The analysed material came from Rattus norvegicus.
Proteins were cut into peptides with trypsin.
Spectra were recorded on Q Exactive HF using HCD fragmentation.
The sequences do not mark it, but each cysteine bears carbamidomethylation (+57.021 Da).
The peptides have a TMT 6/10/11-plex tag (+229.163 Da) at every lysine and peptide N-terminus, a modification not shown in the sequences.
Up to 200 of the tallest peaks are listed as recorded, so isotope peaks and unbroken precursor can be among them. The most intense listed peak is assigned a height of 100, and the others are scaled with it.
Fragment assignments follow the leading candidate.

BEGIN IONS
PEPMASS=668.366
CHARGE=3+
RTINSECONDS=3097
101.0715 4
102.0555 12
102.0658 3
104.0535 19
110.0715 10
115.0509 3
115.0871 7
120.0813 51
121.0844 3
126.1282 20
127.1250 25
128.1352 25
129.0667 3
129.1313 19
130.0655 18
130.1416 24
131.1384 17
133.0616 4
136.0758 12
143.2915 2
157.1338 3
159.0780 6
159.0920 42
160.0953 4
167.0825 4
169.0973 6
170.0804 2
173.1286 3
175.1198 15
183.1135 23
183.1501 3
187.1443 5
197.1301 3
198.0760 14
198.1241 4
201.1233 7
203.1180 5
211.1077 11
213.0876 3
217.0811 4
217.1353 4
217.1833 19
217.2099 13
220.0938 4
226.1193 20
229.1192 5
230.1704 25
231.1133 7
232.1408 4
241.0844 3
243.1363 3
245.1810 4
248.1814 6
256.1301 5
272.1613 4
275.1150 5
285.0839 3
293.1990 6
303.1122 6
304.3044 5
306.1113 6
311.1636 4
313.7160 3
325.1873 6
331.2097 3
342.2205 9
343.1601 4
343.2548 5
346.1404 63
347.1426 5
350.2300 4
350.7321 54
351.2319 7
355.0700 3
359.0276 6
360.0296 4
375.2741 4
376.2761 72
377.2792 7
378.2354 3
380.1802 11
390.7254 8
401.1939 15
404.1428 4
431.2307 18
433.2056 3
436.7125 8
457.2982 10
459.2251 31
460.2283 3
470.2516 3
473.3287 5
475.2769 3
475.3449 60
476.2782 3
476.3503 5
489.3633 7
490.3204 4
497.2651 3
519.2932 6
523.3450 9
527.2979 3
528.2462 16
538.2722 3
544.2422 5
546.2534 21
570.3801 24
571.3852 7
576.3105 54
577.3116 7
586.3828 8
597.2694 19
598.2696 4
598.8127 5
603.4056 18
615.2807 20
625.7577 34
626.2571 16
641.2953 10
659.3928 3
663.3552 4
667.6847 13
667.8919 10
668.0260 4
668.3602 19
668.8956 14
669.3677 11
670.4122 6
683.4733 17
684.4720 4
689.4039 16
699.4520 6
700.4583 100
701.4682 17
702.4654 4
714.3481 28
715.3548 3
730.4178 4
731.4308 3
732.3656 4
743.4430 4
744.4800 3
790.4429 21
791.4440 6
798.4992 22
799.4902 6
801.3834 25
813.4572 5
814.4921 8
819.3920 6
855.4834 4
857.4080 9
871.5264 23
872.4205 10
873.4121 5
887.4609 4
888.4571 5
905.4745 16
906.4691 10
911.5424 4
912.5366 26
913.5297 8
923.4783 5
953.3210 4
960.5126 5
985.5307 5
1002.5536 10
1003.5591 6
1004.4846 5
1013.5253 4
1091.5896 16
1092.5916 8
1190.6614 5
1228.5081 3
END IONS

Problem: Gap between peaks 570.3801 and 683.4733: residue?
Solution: The distance between the peaks is 113.0932, which fits the residue mass of leucine or isoleucine (L/I), 113.0841.

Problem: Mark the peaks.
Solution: 126.13 reporter | 127.13 reporter | 128.14 reporter | 129.13 reporter | 130.14 reporter | 131.14 reporter | 159.09 immonium W | 160.10 immonium W isotope | 175.12 y1 | 230.17 intact tag | 232.14 y2 | 331.21 y3 | 343.25 b1 | 457.30 b2 | 519.29 y5 | 570.38 b3 | 571.39 b3 isotope | 576.31 y6 | 577.31 y6 isotope | 683.47 b4 | 684.47 b4 isotope | 689.40 y7 | 790.44 y8 | 791.44 y8 isotope | 798.50 b5 | 887.46 y9-H2O | 888.46 y9-NH3 | 905.47 y9 | 912.54 b6

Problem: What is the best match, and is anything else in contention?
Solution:
1. LNLLDNWDTLGSTVGR (prob. 0.99)

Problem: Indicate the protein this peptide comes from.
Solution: Apolipoprotein A-I (Apoa1, P04639), residues 67 to 82.